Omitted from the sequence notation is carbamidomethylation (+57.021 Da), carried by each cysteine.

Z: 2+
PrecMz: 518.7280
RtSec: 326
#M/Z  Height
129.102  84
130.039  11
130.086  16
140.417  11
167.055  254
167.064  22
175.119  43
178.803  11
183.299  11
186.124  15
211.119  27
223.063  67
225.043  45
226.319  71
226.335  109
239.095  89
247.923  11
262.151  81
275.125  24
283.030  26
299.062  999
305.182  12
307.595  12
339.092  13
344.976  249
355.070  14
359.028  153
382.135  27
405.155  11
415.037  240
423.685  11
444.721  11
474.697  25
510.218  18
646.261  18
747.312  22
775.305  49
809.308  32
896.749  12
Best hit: ARCEEESR
Assignment confidence: strong
Mods: only the fixed ones
Molecular formula: C38H65N15O17S
Precursor mass error: +1.1 ppm
Matched intensity: 11%
Backbone bonds with an ion: 4 of 7
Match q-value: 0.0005
Organism: Rattus norvegicus
Neutral mass: 1035.441 Da
Order not shown by the fragments: A1-R2, C3-E5
Fragment ions:
175.119,y1
262.151,y2
809.308,y6
405.155,y6(2+)
646.261,b5
775.305,b6
474.697,y7-NH3(2+)
211.119,b2-NH3
747.312,a6
510.218,precursor-NH3(2+)

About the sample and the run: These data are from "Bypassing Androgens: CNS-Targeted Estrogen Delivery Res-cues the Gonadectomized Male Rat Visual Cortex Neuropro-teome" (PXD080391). The sample comes from Rattus norvegicus. Visual cortex homogenized in 8 M urea, reduced, alkylated, trypsin digested, C18 cleanup; nanoLC on PepMap Neo C18 with Orbitrap Exploris 480, positive mode, DDA (90 min gradient) and DIA (60 min, variable 8 m/z windows). Experimental condition: strain: Brown Norway; material: visual cortex; treatment: orchiectomy. Enzyme: trypsin. MS/MS acquired on Orbitrap Exploris 480.